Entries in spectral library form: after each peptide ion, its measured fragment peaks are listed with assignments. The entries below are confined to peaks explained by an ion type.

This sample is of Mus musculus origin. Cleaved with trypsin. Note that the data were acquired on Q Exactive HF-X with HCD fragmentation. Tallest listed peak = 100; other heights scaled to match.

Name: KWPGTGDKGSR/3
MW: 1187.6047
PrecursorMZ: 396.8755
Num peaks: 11
84.081 100 Imm-K-NH3
159.092 17 Imm-W
319.172 10 y3
428.716 10 y9-H2O²⁺
437.722 48 y9²⁺
522.248 5 y10-NH3²⁺
530.762 4 y10²⁺
619.315 5 y6
720.364 4 y7
777.384 9 y8
874.439 5 y9
Chance of being right: 0.99

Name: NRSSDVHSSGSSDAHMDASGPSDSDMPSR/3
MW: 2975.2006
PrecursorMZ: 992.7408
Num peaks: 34
209.102 10 internal AH
254.125 4 b2-NH3
269.107 5 internal HM
271.151 6 b2
342.177 8 y3-NH3
359.203 33 y3
384.131 3 internal HMD
398.689 4 b7²⁺
455.168 4 internal DAHM
490.244 100 y4
496.214 3 y9²⁺
543.215 3 b5-NH3
557.746 3 b11²⁺
560.242 66 b5
658.776 23 b13²⁺
692.301 44 y6
694.297 29 b14²⁺
762.823 82 b15²⁺
796.367 36 b7
828.343 36 b16²⁺
830.838 34 y16²⁺
885.858 82 b17²⁺
1048.435 71 y10
1090.928 18 y22²⁺
1135.469 62 y11
1142.967 22 b23²⁺
1206.505 56 y12
1243.989 48 b25²⁺
1316.546 67 b13
1321.531 72 y13
1387.583 42 b14
1452.573 61 y14
1524.651 5 b15
1589.643 12 y15
Chance of being right: 0.99